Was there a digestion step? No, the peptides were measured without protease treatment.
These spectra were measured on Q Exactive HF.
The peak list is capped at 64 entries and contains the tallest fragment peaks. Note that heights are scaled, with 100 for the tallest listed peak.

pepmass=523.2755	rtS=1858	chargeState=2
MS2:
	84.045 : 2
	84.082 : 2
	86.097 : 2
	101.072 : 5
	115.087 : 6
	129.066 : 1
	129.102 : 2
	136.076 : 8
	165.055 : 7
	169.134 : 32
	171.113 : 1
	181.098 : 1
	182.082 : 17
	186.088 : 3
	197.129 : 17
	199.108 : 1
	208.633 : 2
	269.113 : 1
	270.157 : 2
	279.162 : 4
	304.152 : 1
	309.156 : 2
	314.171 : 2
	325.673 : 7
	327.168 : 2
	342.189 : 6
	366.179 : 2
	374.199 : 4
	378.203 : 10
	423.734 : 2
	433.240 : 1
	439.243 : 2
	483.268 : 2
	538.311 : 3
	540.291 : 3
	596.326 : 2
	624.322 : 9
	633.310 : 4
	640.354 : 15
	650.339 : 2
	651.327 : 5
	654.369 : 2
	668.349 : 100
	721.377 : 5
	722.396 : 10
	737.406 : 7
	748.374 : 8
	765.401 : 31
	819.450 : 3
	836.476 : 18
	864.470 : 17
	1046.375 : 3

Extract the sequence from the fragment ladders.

A neutral mass of 1044.536 Da follows from the precursor at m/z 523.2755 with charge 2+.

Starting from a proton (1.007), the b series reads from the N-terminus:
b2 186.088: +185.081 = a gap that fits A + N, or G + Q (order open)
b3 342.189: +156.101 = R
b4 439.243: +97.054 = P
b5 540.291: +101.048 = T
b6 668.349: +128.058 = Q
b7 765.401: +97.052 = P
b8 864.470: +99.069 = V
Beyond the last b ion, up to the whole peptide (MH+, less water): 163.06 = Y

What the steps support is [gap 185.081]RPTQPVY; they leave the rest open.

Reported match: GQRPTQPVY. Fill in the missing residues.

185.081 = GQ (calculated 185.080)
Total: 1044.535 Da calculated, 1044.536 Da from the precursor.

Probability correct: 0.99
Peak assignments:
182.082: y1+
378.203: y3+
186.088: b2+
342.189: b3+
439.243: b4+
540.291: b5+
668.349: b6+
765.401: b7+
864.470: b8+
650.339: b6-H2O+
651.327: b6-NH3+
325.673: b6-H2O++
748.374: b7-NH3+
374.199: b7-H2O++
423.734: b8-H2O++
640.354: a6+
737.406: a7+
836.476: a8+
169.134: int(PV-CO)
171.113: int(PT-CO)
181.098: int(PT-H2O)
197.129: int(PV)
199.108: int(PT)
309.156: int(PTQ-H2O)
327.168: int(PTQ)
483.268: int(QRPT)
84.045: immonium Q-NH3
101.072: immonium Q
136.076: immonium Y